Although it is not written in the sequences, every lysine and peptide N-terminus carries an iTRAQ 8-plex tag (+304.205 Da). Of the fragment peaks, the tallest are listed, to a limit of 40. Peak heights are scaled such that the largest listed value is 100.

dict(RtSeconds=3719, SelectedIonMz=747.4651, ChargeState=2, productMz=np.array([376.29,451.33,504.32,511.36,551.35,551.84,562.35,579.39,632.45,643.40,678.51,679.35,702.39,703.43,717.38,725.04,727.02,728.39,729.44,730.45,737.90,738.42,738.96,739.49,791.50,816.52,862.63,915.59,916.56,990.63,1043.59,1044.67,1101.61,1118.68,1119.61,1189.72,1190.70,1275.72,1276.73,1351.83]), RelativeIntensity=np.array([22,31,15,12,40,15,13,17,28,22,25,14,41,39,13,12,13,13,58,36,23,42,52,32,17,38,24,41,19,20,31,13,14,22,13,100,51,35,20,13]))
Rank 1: AQQALVQK
Assignment confidence: 99%
Modifications: only the fixed ones; Molecular formula: C52[13C]14H116N18[15N]2O18; Precursor mass error: -2.0 ppm; Intensity explained: 43%; Cleavages seen: 7 of 7; From protein: ATP synthase peripheral stalk subunit b, mitochondrial (Atp5pb, P19511); Location: 155-162; Precursor neutral mass: 1492.916 Da; Stretches of unproven order: none
What each peak is: 738.96: precursor-H2O++; 915.59: b6; 816.52: b5; 451.33: y1; 1043.59: b7; 632.45: b3; 678.51: y3; 862.63: y5; 376.29: b1; 1118.68: y7; 990.63: y6; 916.56: b6 isotope; 579.39: y2; 791.50: y4; 504.32: b2; 1101.61: y7-NH3; 679.35: y3 isotope; 1044.67: b7 isotope; 562.35: y2-NH3; 1119.61: y7 isotope

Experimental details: Sample organism: Rattus norvegicus. Recorded for this sample: strain: Sprague Dawley; material: primary neonatal cardiomyocytes; treatment: anti-Flag immunoprecipitation; medium: DMEM/F12 with 10% fetal bovine serum; mixed conditions: 3 Flag-MEF2A transfected and 3 non-transfected control IPs. The protease here was trypsin. Measured on Orbitrap Fusion (CID). Fragments were measured at unit resolution, so match them within 0.5 m/z.